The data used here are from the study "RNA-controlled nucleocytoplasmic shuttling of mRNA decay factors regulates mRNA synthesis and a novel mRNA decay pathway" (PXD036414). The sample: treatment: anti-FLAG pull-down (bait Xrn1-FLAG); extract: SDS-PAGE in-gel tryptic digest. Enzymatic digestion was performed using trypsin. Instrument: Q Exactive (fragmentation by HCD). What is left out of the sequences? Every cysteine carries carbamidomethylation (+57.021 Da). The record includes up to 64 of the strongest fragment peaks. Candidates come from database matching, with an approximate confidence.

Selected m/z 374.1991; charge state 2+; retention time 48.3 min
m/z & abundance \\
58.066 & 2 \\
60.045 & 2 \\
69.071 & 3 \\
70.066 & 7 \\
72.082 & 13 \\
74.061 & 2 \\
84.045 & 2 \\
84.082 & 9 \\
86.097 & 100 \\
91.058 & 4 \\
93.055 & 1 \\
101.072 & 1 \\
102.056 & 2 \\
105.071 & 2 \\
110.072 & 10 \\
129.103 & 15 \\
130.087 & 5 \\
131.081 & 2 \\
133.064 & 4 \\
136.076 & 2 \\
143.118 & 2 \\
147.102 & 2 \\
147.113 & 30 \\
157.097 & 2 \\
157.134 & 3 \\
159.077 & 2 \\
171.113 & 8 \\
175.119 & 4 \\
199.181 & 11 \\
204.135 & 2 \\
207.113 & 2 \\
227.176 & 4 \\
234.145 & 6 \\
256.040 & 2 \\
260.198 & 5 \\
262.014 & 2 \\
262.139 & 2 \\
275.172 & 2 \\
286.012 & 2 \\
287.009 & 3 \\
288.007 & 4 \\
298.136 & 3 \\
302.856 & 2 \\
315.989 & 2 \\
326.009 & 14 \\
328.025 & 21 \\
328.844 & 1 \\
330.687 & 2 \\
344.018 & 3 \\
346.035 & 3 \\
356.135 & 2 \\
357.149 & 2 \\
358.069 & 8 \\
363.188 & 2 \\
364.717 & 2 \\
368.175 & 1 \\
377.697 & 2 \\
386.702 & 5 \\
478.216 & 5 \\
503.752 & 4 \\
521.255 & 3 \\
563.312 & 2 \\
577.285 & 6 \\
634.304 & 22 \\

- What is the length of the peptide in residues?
  The peptide has 7 residues.

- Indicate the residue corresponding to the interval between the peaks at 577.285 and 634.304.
  Observed difference: 57.019. Matching residue: glycine (G). Residue mass: 57.021.

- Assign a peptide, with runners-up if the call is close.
  - IGVDESK	0.99

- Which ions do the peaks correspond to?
  - immonium S, 60.045
- immonium V, 72.082
- immonium E-H2O, 84.045
- immonium K-NH3, 84.082
- immonium L/I, 86.097
- immonium E, 102.056
- y1-H2O, 129.103
- y1-NH3, 130.087
- a2, 143.118
- y1, 147.113
- GV internal, 157.097
- b2, 171.113
- y2, 234.145
- y3, 363.188
- y4, 478.216
- y5, 577.285
- y6, 634.304

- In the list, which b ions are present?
  b2.